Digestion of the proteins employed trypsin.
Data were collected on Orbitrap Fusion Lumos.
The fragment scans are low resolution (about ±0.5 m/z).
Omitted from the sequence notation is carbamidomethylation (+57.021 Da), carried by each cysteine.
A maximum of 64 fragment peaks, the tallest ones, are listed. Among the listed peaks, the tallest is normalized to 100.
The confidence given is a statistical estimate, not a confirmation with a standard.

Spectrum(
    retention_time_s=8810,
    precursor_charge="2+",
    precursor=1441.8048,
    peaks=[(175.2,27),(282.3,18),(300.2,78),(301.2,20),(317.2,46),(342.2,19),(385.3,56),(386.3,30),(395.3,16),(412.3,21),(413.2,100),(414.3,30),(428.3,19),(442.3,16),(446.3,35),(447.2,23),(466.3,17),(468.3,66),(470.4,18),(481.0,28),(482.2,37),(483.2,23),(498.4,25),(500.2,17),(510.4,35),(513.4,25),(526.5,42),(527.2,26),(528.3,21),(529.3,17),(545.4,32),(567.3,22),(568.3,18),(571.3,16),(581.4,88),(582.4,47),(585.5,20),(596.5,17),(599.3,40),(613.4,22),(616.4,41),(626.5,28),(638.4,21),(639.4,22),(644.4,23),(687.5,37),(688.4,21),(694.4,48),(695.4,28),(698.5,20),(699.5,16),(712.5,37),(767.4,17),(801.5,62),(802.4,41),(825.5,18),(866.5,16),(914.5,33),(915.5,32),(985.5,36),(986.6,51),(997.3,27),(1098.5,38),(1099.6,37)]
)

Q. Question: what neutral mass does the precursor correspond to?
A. The calculation (m/z − 1.00728) × 2 returns 2881.595 Da.

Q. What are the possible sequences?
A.
- IADIISVIDGIAFQTNILALNAAVEAAR (prob. 0.99)

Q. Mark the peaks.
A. 175.2 is y1; 317.2 is y3; 446.3 is y4; 545.4 is y5; 616.4 is y6; 687.5 is y7; 801.5 is y8; 914.5 is y9; 985.5 is y10; 1098.5 is y11; 300.2 is b3; 413.2 is b4; 526.5 is b5; 613.4 is b6; 712.5 is b7; 825.5 is b8; 997.3 is b10; 428.3 is y4-H2O; 282.3 is b3-H2O; 395.3 is b4-H2O; 694.4 is b7-H2O; 498.4 is a5; 585.5 is a6; 414.3 is b4 M+1; 688.4 is y7 M+1; 695.4 is b7-H2O M+1; 802.4 is y8 M+1

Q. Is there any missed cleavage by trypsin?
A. Count: 0.

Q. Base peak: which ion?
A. That peak, m/z 413.2, is b4: the first 4 residues (IADI), charge 1+.

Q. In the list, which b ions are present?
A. b3, b4, b5, b6, b7, b8 and b10.